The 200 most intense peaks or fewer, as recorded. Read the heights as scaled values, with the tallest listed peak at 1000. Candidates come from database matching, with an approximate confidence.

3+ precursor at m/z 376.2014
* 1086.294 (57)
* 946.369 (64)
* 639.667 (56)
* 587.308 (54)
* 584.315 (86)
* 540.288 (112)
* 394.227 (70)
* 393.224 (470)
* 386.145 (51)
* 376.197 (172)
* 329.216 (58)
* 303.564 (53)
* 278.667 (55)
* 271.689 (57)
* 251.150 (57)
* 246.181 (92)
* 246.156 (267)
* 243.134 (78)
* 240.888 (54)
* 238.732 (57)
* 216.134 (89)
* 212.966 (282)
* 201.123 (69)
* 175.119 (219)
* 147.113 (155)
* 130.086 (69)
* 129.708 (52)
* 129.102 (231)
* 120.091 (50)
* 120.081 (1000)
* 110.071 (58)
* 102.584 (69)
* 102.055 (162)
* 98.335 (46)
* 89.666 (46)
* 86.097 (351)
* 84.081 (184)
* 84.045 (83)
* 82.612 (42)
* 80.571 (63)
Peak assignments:
- y1 +R, 175.119
- y2 +A, 246.156
- y3 +F, 393.224
- y4 +F, 540.288
- b2 +SK, 216.134
- b3 +L, 329.216
- b5 +EE, 587.308
- p(3+), 376.197
- int LE, 243.134
- immonium E-H2O, 84.045
- immonium K-NH3, 84.081
- immonium L/I, 86.097
- immonium E, 102.055
- immonium F, 120.081
- y3 isotope, 394.227
Leading candidate: SKLEEFFAR
Estimated probability: 99%
Close rivals: none
Modified residues: none
Molecular formula: C52H79N13O15
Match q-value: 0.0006
Measured neutral mass: 1125.582 Da
Residues the ladder does not order: S1-K2

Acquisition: The sample is from Bos taurus. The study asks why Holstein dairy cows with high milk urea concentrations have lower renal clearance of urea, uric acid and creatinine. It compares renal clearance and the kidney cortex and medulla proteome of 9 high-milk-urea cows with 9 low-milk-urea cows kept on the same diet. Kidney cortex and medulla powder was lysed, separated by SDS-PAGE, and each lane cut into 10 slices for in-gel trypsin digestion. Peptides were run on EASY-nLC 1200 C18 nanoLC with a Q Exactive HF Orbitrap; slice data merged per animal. The sample: strain: German Holstein; material: kidney cortex and medulla; medium: total mixed ration, 15% crude protein. Enzyme used for proteolysis: trypsin. Mass spectrometer used: Q Exactive HF.